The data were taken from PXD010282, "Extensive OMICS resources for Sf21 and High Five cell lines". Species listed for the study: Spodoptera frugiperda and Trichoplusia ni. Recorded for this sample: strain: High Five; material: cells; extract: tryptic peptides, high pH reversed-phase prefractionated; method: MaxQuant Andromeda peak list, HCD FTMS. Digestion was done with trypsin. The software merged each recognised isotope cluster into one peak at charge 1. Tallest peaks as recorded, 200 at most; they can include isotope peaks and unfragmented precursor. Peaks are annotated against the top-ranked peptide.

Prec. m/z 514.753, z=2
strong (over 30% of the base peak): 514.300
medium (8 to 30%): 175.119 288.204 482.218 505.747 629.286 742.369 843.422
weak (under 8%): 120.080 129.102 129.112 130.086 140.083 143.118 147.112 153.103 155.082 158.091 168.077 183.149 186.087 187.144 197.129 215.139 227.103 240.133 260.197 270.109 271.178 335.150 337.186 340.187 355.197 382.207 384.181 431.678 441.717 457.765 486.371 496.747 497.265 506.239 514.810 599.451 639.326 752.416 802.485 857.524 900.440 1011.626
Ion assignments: y1 = 175.119, y2 = 335.150, y3 = 482.218, y4 = 629.286, y5 = 742.369, y6 = 843.422, y7 = 900.440, b2 = 186.087, y7-H2O²⁺ = 441.717, b2-H2O = 168.077, b3-NH3 = 270.109, b4-H2O = 382.207, a2 = 158.091, precursor-H2O²⁺ = 505.747, precursor-NH3²⁺ = 506.239, int(TL-CO) = 187.144, int(TL-H2O) = 197.129, int(TL) = 215.139, imm(F) = 120.080
Top candidate: QGTLFFC[Carbamidomethyl]R, probability 0.99
PTMs: carbamidomethylation on C7; Monoisotopic mass: 1027.4909 Da; Share of listed intensity explained: 42%; Precursor neutral mass: 1027.491 Da